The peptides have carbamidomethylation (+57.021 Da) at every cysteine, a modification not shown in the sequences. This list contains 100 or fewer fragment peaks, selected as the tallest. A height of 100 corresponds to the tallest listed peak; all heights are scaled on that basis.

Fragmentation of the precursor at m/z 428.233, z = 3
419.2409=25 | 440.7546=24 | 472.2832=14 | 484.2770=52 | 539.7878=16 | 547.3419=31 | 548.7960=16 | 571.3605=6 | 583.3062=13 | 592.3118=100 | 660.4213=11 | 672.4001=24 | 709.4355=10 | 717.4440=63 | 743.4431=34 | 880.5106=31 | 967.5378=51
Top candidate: VSESYGLKFPR - 99%
PTMs: none; Theoretical neutral mass: 1281.6717 Da; Intensity explained: 83%; Bonds covered: 8 of 10; Neutral mass: 1281.677 Da
Ion assignments:
  419.2409 y3
  440.7546 y7²⁺
  484.2770 y8²⁺
  539.7878 y9-H2O²⁺
  547.3419 y4
  548.7960 y9²⁺
  583.3062 y10-H2O²⁺
  592.3118 y10²⁺
  660.4213 y5
  717.4440 y6
  880.5106 y7
  967.5378 y8

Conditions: Source organism: Arabidopsis thaliana. Sample details: strain: Col-0; time: 2.5 weeks growth; medium: soil, 16 hour photoperiod. Peptides were produced with trypsin as the protease. The measurements were made on Q Exactive.